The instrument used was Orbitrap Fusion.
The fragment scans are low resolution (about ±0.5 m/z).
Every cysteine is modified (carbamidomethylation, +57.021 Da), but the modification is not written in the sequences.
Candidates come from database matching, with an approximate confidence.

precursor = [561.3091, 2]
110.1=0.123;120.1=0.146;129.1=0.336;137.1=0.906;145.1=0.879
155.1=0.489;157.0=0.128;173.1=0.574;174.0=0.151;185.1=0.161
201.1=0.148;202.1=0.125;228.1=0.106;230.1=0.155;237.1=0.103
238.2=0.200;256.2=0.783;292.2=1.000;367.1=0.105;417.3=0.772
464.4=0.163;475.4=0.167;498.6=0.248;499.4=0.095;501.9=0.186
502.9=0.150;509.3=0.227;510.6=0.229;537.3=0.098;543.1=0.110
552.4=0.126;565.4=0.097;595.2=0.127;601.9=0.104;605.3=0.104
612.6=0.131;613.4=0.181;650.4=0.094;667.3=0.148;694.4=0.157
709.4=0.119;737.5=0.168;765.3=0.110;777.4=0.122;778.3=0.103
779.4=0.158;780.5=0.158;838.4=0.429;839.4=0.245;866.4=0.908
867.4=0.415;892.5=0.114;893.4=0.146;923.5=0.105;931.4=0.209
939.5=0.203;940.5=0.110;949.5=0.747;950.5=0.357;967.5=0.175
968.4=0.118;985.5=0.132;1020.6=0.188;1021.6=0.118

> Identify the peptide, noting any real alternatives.
- TAGLR(+10)PMETK(+8) (prob. 99%)

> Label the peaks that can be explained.
b8 = 866.4, y1-H2O = 137.1, a2 = 145.1, y2 = 256.2, y8 = 949.5, b2 = 173.1, y1 = 155.1, b8 iso1 = 867.4, y8 iso1 = 950.5, b5 = 509.3, a9 = 939.5, y2-H2O = 238.2, y9 = 1020.6, y5 = 613.4, b9 = 967.5, b7 = 737.5, y8²⁺ or b9-H2O²⁺ = 475.4, y6 = 779.4, b3 = 230.1, parent-H2O²⁺ = 552.4, a7 = 709.4, y9 iso1 = 1021.6, b9 iso1 = 968.4, y7 = 892.5